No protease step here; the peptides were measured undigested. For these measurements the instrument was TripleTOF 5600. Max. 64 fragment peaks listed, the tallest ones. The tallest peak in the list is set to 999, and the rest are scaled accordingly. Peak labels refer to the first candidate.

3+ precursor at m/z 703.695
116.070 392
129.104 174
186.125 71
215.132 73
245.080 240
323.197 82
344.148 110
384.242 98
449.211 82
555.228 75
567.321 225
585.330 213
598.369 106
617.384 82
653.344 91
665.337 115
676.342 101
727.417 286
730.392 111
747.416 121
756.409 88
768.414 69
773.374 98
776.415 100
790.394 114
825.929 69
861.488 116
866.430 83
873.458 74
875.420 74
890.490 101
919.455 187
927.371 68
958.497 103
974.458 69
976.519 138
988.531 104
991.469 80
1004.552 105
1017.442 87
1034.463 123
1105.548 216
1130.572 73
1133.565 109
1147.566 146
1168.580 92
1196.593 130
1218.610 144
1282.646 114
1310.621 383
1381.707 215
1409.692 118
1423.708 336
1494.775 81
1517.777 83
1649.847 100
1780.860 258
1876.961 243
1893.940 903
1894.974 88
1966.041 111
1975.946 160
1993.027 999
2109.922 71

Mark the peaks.
m/z 116.07: y1
m/z 215.13: y2
m/z 598.37: y5
m/z 727.42: y6
m/z 890.49: y7
m/z 1004.55: y8
m/z 1133.57: y9
m/z 245.08: b2
m/z 344.15: b3
m/z 585.33: b5
m/z 861.49: b7
m/z 976.52: b8
m/z 1105.55: b9
m/z 1780.86: b14
m/z 1894.97: b15
m/z 873.46: y7-NH3
m/z 567.32: b5-H2O
m/z 730.39: b6-H2O
m/z 958.50: b8-H2O
m/z 1649.85: b13-H2O
m/z 1876.96: b15-H2O
m/z 1975.95: b16-H2O
m/z 988.53: b16-H2O²⁺
m/z 384.24: internal-RIN

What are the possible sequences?
EDVKIYLDENYERINVP (near certain, 99%)